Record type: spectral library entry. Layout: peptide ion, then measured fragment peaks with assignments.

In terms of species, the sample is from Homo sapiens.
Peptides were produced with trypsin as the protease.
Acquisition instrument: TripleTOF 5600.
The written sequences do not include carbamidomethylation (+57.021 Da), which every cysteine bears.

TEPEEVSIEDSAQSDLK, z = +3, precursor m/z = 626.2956
peak 86.099 / 244 Imm-L/I
peak 102.054 / 122 Imm-E
peak 186.121 / 378
peak 203.103 / 192 a2
peak 227.101 / 161
peak 231.093 / 275 b2
peak 260.197 / 161 y2
peak 314.111 / 123
peak 328.120 / 122
peak 331.141 / 123
peak 356.147 / 431 int EPE
peak 385.140 / 153
peak 445.192 / 244 int EEVS
peak 455.219 / 305
peak 462.250 / 278 y4
peak 462.273 / 214
peak 470.207 / 123
peak 524.232 / 154
peak 542.238 / 222
peak 546.256 / 161
peak 586.237 / 161 b5
peak 590.325 / 342 y5
peak 609.325 / 130
peak 637.309 / 192 y12-H2O++
peak 661.345 / 337 y6
peak 685.285 / 131
peak 685.321 / 214
peak 748.383 / 317 y7
peak 754.323 / 130 b7-H2O
peak 756.408 / 1000
peak 760.424 / 177
peak 843.447 / 367
peak 863.425 / 528 y8
peak 864.402 / 214
peak 921.375 / 153
peak 944.477 / 362
peak 974.450 / 214 y9-H2O
peak 992.485 / 336
peak 1105.533 / 183 y10
peak 1192.581 / 184 y11
Confidence in the match: 0.99

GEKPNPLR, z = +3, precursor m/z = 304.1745
peak 159.075 / 100 a2
peak 175.115 / 180
peak 187.072 / 82 b2
peak 193.135 / 343 y3++
peak 240.136 / 222
peak 241.132 / 100
peak 244.004 / 180
peak 255.124 / 160 b5-NH3++
peak 288.206 / 171 y2
peak 292.505 / 100
peak 298.181 / 145
peak 298.506 / 222 parent-NH3+++
peak 340.196 / 105
peak 354.210 / 100 y6-NH3++
peak 362.729 / 551 y6++
peak 367.168 / 105
peak 368.218 / 80
peak 385.260 / 1000 y3
peak 406.192 / 145
peak 406.228 / 164
peak 412.212 / 185 b4
peak 418.241 / 260 y7-H2O++
peak 427.245 / 185 y7++
peak 491.246 / 60
peak 493.265 / 40
peak 503.269 / 65
peak 509.245 / 60 b5-NH3
peak 510.269 / 85
peak 526.266 / 91 b5
peak 567.375 / 40
peak 579.325 / 40 y5-NH3
peak 581.378 / 60
peak 596.344 / 162 y5
peak 596.371 / 200
peak 668.423 / 51
peak 1356.741 / 40
Confidence in the match: 0.99